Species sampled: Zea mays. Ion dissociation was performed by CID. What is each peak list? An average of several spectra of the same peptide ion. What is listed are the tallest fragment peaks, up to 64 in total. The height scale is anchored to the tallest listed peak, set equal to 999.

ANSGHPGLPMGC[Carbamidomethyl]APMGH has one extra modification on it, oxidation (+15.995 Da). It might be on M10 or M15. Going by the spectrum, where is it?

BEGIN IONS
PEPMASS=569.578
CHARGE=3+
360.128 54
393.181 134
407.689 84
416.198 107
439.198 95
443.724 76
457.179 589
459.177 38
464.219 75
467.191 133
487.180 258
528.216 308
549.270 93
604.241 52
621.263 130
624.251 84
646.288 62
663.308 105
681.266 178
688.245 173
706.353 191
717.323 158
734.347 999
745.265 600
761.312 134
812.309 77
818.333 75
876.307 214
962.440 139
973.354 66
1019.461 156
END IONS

The modification is placed on M15, which gives ANSGHPGLPMGC[Carbamidomethyl]APM[Oxidation]GH. Ion evidence (y4 at 457.179, y5 at 528.216 and y7 at 745.265) fits M15, not M10.

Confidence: confident
Fragment annotation: 360.128: y3 | 393.181: y4-CH4SO | 407.689: b9-NH3++ | 416.198: b9++ | 439.198: a5 | 457.179: y4 | 464.219: y5-CH4SO | 467.191: b5 | 487.180: y9++ | 528.216: y5 | 604.241: b7-NH3 | 621.263: b7 | 624.251: y6-CH4SO | 681.266: y7-CH4SO | 688.245: y6 | 706.353: a8 | 717.323: b8-NH3 | 734.347: b8 | 745.265: y7 | 761.312: y15++ | 812.309: y8-CH4SO | 818.333: y16++ | 876.307: y8 | 962.440: b10 | 973.354: y9 | 1019.461: b11